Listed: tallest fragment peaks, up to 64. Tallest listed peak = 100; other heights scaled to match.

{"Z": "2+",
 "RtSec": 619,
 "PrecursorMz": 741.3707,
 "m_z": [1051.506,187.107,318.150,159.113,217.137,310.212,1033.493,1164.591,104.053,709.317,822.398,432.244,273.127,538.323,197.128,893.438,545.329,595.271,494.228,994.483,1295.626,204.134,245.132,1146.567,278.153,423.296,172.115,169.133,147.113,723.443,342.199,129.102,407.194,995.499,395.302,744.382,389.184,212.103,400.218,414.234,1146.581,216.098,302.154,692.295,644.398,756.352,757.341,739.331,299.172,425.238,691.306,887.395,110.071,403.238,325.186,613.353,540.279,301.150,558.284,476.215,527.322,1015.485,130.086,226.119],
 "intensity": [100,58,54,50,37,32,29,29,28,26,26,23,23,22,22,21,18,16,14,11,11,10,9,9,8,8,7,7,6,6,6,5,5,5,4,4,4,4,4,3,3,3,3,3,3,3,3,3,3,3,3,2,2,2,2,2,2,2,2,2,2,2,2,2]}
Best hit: SVMIGTALNTSEMK (confident)
Molecular formula: C61H108N16O22S2
Error: +0.2 ppm
Bond coverage: 12 of 13
Measured neutral mass: 1480.727 Da
Interpreted peaks: M immonium = 104.053; y1-H2O = 129.102; y1-NH3 = 130.086; y1 = 147.113; a2 = 159.113; b2 = 187.107; NT internal = 216.098; MI-CO internal = 217.137; MI internal = 245.132; y2 = 278.153; ALN internal = 299.172; MIG internal = 302.154; b3 = 318.150; y3-H2O = 389.184; TALN internal = 400.218; y3 = 407.194; y4-H2O = 476.215; y4 = 494.228; y5 = 595.271; y6-H2O = 691.306; y6-NH3 = 692.295; y6 = 709.317; y7 = 822.398; y8 = 893.438; y9 = 994.483; y10-H2O = 1033.493; y10 = 1051.506; y11-H2O = 1146.581; y11 = 1164.591; y12 = 1295.626

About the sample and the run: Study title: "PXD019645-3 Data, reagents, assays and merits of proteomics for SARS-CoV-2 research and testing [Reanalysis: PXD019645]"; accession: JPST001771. The sample: material: cells. Digest: trypsin. The instrument was Orbitrap Fusion Lumos.